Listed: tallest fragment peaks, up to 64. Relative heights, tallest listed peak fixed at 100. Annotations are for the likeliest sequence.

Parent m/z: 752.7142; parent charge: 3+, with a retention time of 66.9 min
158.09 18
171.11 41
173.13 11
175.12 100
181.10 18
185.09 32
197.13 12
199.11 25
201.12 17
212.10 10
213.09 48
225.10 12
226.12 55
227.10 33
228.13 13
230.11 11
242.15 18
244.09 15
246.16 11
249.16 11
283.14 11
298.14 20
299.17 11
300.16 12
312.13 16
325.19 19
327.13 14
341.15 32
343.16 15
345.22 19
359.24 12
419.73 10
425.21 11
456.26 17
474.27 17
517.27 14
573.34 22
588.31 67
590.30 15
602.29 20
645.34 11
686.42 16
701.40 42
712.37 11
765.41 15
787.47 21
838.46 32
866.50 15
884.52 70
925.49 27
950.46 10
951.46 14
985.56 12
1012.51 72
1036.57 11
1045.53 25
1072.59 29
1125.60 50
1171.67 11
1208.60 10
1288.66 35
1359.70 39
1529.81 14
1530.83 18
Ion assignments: 158.09 [y(1)-NH3]; 171.11 [internal GL]; 173.13 [internal LS-CO]; 175.12 [y(1)]; 185.09 [a(2)]; 201.12 [internal LS]; 212.10 [internal QT-H2O]; 213.09 [b(2)]; 225.10 [internal SH]; 228.13 [internal GLG]; 230.11 [internal QT]; 242.15 [internal GLA]; 244.09 [internal DQ]; 299.17 [internal IAN]; 312.13 [internal SSH]; 341.15 [b(3)]; 343.16 [internal NVE]; 419.73 [y(7)++]; 425.21 [internal LSSH]; 517.27 [y(4)]; 588.31 [y(5)]; 701.40 [y(6)]; 765.41 [y(14)++]; 838.46 [y(7)]; 925.49 [y(8)]; 950.46 [b(10)-H2O]; 1012.51 [y(9)]; 1125.60 [y(10)]; 1288.66 [y(11)]; 1359.70 [y(12)]; 1529.81 [y(14)]; 1530.83 [y(14) iso1]
Assignment: PDQTDGLGLAYLSSHIANVER
Probability: 0.99
Next best: none in contention
Modifications: none | Calculated mass: 2255.1182 Da | Backbone bonds with an ion: 13 of 20 | Organism: Vicugna pacos | Neutral mass: 2255.121 Da | Peptide ends: one end was not made by the enzyme

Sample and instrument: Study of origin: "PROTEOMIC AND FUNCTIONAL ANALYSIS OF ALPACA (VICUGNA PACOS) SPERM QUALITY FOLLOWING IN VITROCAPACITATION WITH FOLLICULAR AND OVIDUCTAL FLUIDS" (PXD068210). The origin of the sample is Vicugna pacos. Conditions of this sample: material: follicular fluid; time: preovulatory (7-9 mm follicles). The peptides result from digestion with trypsin. The measurements used Q Exactive as the mass spectrometer and HCD for fragmentation.